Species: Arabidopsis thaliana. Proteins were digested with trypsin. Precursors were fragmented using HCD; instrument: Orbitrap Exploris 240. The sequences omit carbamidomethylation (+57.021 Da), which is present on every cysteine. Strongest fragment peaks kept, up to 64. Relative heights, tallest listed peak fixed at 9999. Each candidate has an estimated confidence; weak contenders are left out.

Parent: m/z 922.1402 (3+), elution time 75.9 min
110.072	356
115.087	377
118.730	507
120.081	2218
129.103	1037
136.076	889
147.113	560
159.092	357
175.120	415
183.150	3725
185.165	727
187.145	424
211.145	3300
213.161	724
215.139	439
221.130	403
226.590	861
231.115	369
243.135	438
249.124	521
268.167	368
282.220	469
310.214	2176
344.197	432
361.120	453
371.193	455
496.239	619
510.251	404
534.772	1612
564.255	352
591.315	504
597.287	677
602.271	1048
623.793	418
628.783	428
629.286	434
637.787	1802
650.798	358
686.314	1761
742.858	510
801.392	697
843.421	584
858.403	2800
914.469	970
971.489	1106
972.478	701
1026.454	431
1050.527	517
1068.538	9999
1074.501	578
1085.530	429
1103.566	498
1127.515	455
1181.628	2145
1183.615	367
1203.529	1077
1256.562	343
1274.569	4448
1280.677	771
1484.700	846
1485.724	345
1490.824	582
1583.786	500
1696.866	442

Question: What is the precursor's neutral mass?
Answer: Taking the proton mass 1.00728 off the m/z and then multiplying by 3 gives 2763.399 Da.

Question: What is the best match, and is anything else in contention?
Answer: FTLLCHAACEAPLVLPLGGFTYGEK
Confidence: 99%

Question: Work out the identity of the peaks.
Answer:
imm. H	110.072
imm. F	120.081
y1-H2O	129.103
imm. Y	136.076
y1	147.113
PL-CO internal	183.150
LV-CO internal	185.165
TL-CO internal	187.145
PL internal	211.145
LV internal	213.161
TL internal	215.139
a2	221.130
b2-H2O	231.115
b2	249.124
PLG internal	268.167
PLV internal	310.214
b3-H2O	344.197
ACE internal	361.120
y4	496.239
y10++	534.772
y11++	591.315
y5	597.287
b10++	602.271
b11-H2O++	628.783
b11-H2O++ isotope	629.286
b11++	637.787
b12++	686.314
b13++	742.858
y7	801.392
b7	843.421
y8	858.403
b8	914.469
y9	971.489
y10-H2O	1050.527
y10	1068.538
b9	1074.501
y11	1181.628
b10	1203.529
b11-H2O	1256.562
b11	1274.569
y12	1280.677
b13	1484.700
y14	1490.824
b14	1583.786
b15	1696.866

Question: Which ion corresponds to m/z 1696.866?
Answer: The signal at m/z 1696.866 corresponds to b15, namely the first 15 residues (FTLLCHAACEAPLVL), charge 1+.

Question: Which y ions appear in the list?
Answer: y1, y4, y5, y7, y8, y9, y10, y11, y12 and y14.